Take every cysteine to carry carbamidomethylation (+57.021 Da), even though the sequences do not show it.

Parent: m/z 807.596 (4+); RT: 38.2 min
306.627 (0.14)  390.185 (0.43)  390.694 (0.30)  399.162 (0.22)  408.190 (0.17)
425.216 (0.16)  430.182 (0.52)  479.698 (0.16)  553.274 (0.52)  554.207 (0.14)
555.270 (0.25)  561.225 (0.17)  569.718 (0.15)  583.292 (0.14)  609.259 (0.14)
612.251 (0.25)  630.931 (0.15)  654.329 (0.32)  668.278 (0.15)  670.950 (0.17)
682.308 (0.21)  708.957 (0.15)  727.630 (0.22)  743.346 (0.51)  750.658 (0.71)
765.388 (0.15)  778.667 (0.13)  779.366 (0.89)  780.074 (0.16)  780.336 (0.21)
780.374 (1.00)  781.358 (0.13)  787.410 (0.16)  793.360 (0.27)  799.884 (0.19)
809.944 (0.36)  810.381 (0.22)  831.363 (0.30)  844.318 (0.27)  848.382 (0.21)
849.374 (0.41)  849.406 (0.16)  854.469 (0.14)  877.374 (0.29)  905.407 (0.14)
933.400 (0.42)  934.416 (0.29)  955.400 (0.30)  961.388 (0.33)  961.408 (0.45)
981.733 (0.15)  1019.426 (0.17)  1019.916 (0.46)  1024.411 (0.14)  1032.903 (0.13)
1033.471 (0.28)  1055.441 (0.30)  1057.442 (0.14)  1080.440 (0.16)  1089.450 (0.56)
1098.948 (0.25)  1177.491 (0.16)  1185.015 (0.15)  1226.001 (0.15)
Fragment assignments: y7+ at 779.37 | b19-H2O++ at 1089.45 | y5+ at 553.27 | y8-NH3++ at 430.18 | y7++ at 390.19 | y9+ at 933.40 | b5+ at 612.25 | y6+ at 682.31 | b17++ at 1019.43 | y3-NH3+ at 408.19 | y3+ at 425.22 | b5++ at 306.63 | b9+ at 1057.44
Leading candidate: LHCNSACLTNTIHCPEEASVGN(-nh3)PEGAFMK
Reliability: 40%

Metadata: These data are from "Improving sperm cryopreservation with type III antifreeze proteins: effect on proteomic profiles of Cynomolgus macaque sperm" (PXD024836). Experimental condition: organism: Macaca fascicularis; material: sperm. Proteolytic enzyme: trypsin. The instrument was timsTOF Pro.